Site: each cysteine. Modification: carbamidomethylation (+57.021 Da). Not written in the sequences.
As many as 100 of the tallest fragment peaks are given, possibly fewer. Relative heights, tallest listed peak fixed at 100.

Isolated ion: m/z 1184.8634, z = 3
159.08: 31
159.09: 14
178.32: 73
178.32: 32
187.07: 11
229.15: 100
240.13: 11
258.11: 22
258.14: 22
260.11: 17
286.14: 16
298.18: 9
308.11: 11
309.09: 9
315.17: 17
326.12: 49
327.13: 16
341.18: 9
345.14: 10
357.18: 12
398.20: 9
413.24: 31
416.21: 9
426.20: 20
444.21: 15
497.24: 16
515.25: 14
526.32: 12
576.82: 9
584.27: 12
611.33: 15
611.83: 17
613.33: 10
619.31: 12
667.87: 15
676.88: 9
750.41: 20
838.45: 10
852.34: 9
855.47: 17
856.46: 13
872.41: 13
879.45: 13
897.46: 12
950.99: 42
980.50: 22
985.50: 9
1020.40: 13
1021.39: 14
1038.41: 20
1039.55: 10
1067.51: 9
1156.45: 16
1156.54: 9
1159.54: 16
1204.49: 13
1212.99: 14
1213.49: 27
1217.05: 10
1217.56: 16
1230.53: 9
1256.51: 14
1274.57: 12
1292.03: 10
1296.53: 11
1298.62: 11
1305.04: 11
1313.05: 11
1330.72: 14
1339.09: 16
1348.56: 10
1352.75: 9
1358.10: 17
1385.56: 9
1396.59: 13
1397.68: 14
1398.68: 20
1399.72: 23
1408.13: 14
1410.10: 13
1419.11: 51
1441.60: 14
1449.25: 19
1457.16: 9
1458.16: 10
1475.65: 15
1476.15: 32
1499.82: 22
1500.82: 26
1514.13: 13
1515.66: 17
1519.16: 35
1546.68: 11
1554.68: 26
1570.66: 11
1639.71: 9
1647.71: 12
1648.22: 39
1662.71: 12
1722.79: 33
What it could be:
1. SAVGEASICEDDDWSGERFTCTVTHTDLPSPL (90%)
Modified residues: only the fixed ones
Formula: C149H226N40O57S2
Calculated mass: 3551.5457 Da
Backbone bonds with an ion: 12 of 31
From protein: Immunoglobulin mu heavy chain (P0DOX6)
Residues: 406-437
Organism: Homo sapiens
Neutral mass: 3551.568 Da
Order taken from the database: S1-A2, I8-D11, D12-V23, H25-D27, P29-S30, P31-L32
Fragment annotation:
y(2): 229.15
y(29)^2: 1648.22
y(25)^2: 1476.15
y(4): 413.24
b(2): 159.08
y(9): 980.50
GEA internal: 258.11
b(3): 258.14
b(5)-H2O: 426.20
b(4): 315.17
b(6)-H2O: 497.24
y(21)^2: 1217.56
VGE internal: 286.14
b(5): 444.21
imm. W: 159.09
b(6): 515.25
y(8): 879.45
b(27)^2: 1514.13
b(30)^2: 1662.71
b(7)-H2O: 584.27
AVGE internal: 357.18
y(5): 526.32
y(27)-NH3^2: 1546.68
b(3)-H2O: 240.13
b(28)^2: 1570.66
GEAS internal: 345.14
a(5): 416.21
y(29)-NH3^2: 1639.71
y(3)-H2O: 298.18

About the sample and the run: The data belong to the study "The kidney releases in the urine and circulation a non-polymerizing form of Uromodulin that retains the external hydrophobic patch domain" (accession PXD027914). The sample analysed here came from Homo sapiens. Experimental condition: method: Orbitrap Fusion Lumos, chymotrypsin digest, EThcD. Digestion protease: chymotrypsin. Spectra were acquired by HCD fragmentation.